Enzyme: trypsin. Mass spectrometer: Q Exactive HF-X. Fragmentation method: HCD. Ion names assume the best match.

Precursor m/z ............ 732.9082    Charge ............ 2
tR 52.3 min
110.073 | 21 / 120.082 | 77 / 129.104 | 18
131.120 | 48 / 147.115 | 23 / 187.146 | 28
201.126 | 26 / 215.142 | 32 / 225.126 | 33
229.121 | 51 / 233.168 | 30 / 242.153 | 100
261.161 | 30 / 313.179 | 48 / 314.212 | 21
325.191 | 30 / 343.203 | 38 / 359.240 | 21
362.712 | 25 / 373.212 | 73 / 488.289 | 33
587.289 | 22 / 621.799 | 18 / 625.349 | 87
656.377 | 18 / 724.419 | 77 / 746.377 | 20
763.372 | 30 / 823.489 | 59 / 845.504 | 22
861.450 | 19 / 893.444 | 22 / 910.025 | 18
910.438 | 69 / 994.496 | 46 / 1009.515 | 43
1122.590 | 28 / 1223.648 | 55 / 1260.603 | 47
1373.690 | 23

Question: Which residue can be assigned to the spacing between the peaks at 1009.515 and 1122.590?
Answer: Gap of 113.075 observed, consistent with residue mass 113.084 for leucine or isoleucine (L/I).

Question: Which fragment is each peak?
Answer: 242.153 is b2, 120.082 is imm F, 373.212 is y3, 910.438 is y8, 1223.648 is y11, 1009.515 is y9, 343.203 is b3, 225.126 is b2-NH3, 215.142 is int. TL, 325.191 is b3-H2O, 763.372 is y7, 1122.590 is y10, 187.146 is int. TL-CO, 147.115 is y1, 587.289 is y5-H2O, 314.212 is int. TLV, 129.104 is y1-H2O

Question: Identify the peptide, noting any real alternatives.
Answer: LQTLVFSATMPEK
P(correct): 0.90
Other contenders: n/a

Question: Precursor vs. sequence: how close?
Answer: The m/z should be 732.8920 in theory, so the error is +22.1 ppm.